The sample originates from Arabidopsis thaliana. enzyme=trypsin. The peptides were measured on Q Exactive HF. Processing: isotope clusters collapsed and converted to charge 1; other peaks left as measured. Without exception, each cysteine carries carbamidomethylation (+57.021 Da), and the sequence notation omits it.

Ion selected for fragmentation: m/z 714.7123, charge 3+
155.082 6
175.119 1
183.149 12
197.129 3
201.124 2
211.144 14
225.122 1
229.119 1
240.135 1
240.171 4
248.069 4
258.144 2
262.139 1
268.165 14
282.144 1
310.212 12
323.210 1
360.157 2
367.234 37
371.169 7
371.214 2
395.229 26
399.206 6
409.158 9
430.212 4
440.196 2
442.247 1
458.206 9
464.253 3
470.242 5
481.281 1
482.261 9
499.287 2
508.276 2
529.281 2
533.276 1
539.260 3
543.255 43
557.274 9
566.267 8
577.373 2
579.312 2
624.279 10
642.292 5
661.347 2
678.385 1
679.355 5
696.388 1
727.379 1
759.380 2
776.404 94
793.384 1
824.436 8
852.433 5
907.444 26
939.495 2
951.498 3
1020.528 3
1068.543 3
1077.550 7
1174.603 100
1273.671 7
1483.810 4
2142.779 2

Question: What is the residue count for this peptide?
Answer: 19 amino acid residues.

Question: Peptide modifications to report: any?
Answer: No modification to report.

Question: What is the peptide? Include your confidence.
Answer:
- QIGISCPIVPGIMPINNYR: near certain

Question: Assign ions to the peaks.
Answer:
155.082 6 PG internal
175.119 1 y1
183.149 12 PI-CO internal
197.129 3 VP internal
201.124 2 IS internal
211.144 14 PI internal
225.122 1 b2-NH3
229.119 1 unknown
240.135 1 GIS-H2O internal
240.171 4 unknown
248.069 4 SC internal
258.144 2 GIS internal
262.139 1 unknown
268.165 14 PGI internal
282.144 1 b3-NH3
310.212 12 PIV internal
323.210 1 unknown
360.157 2 unknown
367.234 37 IVPG internal
371.169 7 unknown
371.214 2 unknown
395.229 26 b4-NH3
399.206 6 PGIM internal
409.158 9 unknown
430.212 4 unknown
440.196 2 unknown
442.247 1 unknown
458.206 9 ISCP internal
464.253 3 unknown
470.242 5 CPIV internal
481.281 1 b5-H2O
482.261 9 b5-NH3
499.287 2 b5
508.276 2 unknown
529.281 2 unknown
533.276 1 unknown
539.260 3 unknown
543.255 43 unknown
557.274 9 unknown
566.267 8 y4
577.373 2 PIVPGI internal
579.312 2 unknown
624.279 10 unknown
642.292 5 b6-NH3
661.347 2 unknown
678.385 1 unknown
679.355 5 y5
696.388 1 unknown
727.379 1 unknown
759.380 2 y6-NH3
776.404 94 y6
793.384 1 unknown
824.436 8 unknown
852.433 5 b8-NH3
907.444 26 y7
939.495 2 unknown
951.498 3 b9-NH3
1020.528 3 y8
1068.543 3 unknown
1077.550 7 y9
1174.603 100 y10
1273.671 7 y11
1483.810 4 y13
2142.779 2 unknown

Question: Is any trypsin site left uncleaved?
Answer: Missed cleavages: none.